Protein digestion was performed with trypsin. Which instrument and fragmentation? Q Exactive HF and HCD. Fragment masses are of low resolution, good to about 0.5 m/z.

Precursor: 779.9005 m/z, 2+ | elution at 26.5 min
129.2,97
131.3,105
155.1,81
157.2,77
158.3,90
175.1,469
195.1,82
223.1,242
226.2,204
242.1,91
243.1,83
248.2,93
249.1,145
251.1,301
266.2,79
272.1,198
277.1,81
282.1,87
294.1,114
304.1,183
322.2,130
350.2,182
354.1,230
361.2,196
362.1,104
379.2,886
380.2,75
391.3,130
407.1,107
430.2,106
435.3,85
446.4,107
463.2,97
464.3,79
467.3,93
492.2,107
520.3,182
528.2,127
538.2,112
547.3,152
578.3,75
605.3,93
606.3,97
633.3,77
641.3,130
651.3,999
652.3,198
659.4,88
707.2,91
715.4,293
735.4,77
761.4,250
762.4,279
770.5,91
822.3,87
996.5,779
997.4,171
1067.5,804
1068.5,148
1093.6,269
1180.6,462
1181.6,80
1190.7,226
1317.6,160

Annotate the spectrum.
175.1 → y1
391.3 → y3
528.2 → y4
641.3 → y5
996.5 → y8
1067.5 → y9
1180.6 → y10
1317.6 → y11
659.4 → y11++
242.1 → b2
379.2 → b3
492.2 → b4
157.2 → y1-H2O
272.1 → y2-H2O
361.2 → b3-H2O
761.4 → a7
380.2 → b3 isotope
997.4 → y8 isotope
1068.5 → y9 isotope
1181.6 → y10 isotope

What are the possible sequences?
LQHLAPEELHTDR [99%]

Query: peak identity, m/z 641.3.
That peak, m/z 641.3, is y5: the last 5 residues (LHTDR), charge 1+.

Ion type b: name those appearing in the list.
b2, b3 and b4.